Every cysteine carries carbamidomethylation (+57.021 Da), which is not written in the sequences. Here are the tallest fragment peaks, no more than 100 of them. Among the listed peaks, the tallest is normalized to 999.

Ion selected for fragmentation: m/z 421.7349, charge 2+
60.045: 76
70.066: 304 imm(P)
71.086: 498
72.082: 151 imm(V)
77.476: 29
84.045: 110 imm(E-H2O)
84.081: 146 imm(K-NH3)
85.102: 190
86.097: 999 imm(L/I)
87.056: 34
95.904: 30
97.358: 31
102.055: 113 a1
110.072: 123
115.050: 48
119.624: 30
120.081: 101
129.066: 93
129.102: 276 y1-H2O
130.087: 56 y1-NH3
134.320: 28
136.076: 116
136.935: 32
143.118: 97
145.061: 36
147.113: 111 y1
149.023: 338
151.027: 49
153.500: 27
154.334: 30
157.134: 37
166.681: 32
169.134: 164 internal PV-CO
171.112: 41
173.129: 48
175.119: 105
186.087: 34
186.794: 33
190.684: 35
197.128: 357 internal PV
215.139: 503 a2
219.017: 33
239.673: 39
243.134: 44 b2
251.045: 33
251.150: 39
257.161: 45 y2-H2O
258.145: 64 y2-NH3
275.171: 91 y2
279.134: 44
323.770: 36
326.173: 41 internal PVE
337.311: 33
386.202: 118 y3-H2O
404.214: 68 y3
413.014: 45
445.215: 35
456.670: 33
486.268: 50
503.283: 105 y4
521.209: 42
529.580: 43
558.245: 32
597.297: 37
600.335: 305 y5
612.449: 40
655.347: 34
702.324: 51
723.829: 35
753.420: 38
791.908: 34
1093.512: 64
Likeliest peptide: EIPVEQK
Confidence in the match: 99%
Molecular formula: C37H63N9O13; Calculated mass: 841.4545 Da; Matched intensity: 56%; Precursor neutral mass: 841.455 Da; Order not fixed by the main ion series: E1-I2

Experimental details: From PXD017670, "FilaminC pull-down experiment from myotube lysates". The study's record names Homo sapiens and Mus musculus. Sample details: strain: C2 myotubes; material: myotube lysate pull-down eluate (gel band). Peptides were produced with trypsin as the protease. MS/MS acquired on Q Exactive. Where isotope peaks gave a fragment's charge, it was converted to its singly charged m/z.